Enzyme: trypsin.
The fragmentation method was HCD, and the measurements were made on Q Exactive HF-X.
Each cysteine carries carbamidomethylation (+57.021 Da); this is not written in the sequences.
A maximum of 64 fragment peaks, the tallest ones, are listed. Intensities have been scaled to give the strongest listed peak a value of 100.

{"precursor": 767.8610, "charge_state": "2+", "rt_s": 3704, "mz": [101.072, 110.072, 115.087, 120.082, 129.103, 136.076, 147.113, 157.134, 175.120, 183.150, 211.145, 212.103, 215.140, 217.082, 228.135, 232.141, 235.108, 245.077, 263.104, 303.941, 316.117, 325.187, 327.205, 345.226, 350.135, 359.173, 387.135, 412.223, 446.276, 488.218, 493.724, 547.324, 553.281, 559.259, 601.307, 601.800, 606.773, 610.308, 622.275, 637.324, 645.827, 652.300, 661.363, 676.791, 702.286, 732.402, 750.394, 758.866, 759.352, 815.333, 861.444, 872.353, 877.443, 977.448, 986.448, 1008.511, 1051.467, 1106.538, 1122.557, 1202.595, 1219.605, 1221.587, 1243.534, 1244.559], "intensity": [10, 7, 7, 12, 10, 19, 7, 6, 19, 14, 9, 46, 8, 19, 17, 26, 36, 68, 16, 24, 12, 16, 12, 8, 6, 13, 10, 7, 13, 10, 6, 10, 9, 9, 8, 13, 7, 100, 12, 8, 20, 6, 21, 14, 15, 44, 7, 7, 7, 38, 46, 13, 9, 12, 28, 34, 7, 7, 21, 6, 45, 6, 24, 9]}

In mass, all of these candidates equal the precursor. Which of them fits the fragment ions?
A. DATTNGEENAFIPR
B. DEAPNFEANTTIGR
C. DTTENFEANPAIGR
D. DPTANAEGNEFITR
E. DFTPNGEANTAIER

Answer: B, DEAPNFEANTTIGR. Series b and y, matched ions: 1 for A, 15 for B, 4 for C, 2 for D and 2 for E.

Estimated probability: 0.99
Ion assignments:
mz,ion
120.082,Imm-F
175.120,y1
212.103,int PN
215.140,int TI
217.082,a2
232.141,y2
245.077,b2
316.117,b3
345.226,y3
359.173,int PNF
446.276,y4
488.218,int PNFE
547.324,y5
601.307,y11-H2O^2
601.800,y11-NH3^2
610.308,y11^2
637.324,y12-NH3^2
645.827,y12^2
661.363,y6
732.402,y7
758.866,prec-H2O^2
759.352,prec-NH3^2
861.444,y8
1008.511,y9
1122.557,y10
1202.595,y11-NH3
1219.605,y11